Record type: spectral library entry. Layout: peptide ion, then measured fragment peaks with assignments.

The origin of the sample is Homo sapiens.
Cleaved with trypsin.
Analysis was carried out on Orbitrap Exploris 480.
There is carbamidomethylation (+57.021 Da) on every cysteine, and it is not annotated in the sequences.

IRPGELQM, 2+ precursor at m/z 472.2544
(846.456 4) (840.354 5) (830.367 22)
(794.451 35) [b(7)] (766.466 10) (729.320 44)
(710.347 6) (683.425 5) (676.337 4)
(674.318 16) [y(6)] (666.394 44) [b(6)] (657.294 8) [y(6)-NH3]
(639.393 4) (638.398 12) [a(6)] (597.262 5)
(582.251 14) (553.310 55) [b(5)] (525.253 6)
(467.223 7) (455.081 19) (398.226 4)
(397.730 13) [b(7)^2] (397.206 5) [internal PGEL] (342.211 4)
(338.183 6) (333.701 8) [b(6)^2] (319.703 7)
(310.695 4) (284.124 7) [internal PGE] (279.055 6)
(278.117 6) [y(2)] (278.049 4) (270.193 25) [b(2)]
(262.057 56) (261.089 13) [y(2)-NH3] (261.042 5)
(260.107 10) [y(2)-H2O] (260.043 6) (253.166 33) [b(2)-NH3]
(242.149 4) (235.997 4) (221.128 4)
(215.139 11) (212.041 6) (210.025 15)
(207.113 8) (197.128 4) (187.144 16)
(178.053 100) (176.020 18) (175.118 4)
(160.043 35) (157.097 6) (152.106 3)
(150.058 32) [y(1)] (142.122 5) (136.076 6)
(133.032 7) (129.102 11) (120.081 14)
(115.021 8) (104.053 10) [immonium M] (103.021 3)
(101.071 18) [immonium Q]
ID confidence: 95%

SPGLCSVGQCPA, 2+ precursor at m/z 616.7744
(1064.541 7) (1046.441 14) [b(10)] (1031.521 2)
(1029.413 4) [b(10)-NH3] (1028.436 5) [b(10)-H2O] (1018.447 3) [a(10)]
(955.433 4) (903.440 3) (886.410 14) [b(9)]
(879.459 8) (868.402 4) [b(9)-H2O] (775.383 6)
(764.437 4) (758.348 4) [b(8)] (701.327 12) [b(7)]
(683.317 9) [b(7)-H2O] (673.335 3) [a(7)] (607.803 3)
(599.350 3) (599.289 3) (598.309 3)
(573.353 15) (532.233 3) (531.769 4)
(531.328 3) (523.718 3) (521.310 3)
(515.228 6) [b(5)] (428.196 4) [internal PGLC] (407.229 5)
(377.225 3) (371.176 6) (357.175 5)
(355.200 3) [b(4)] (347.139 17) [y(3)] (346.117 4) [internal GQC]
(329.130 3) [y(3)-H2O] (261.157 4) (260.197 3)
(244.094 3) (240.134 5) (228.134 3)
(210.025 12) (197.081 3) (187.144 3)
(187.108 100) [y(2)] (186.087 8) [internal GQ] (178.053 21)
(173.128 4) (171.113 5) [internal GL] (160.043 3)
(155.069 4) (152.057 3) (147.113 5)
(143.118 6) [internal GL-CO] (136.076 4) (134.994 3)
(133.043 18) [immonium C(cam)] (129.102 11) (129.066 3)
(120.081 3) (112.051 4) (103.021 6)
(101.070 4) [immonium Q]
ID confidence: 99%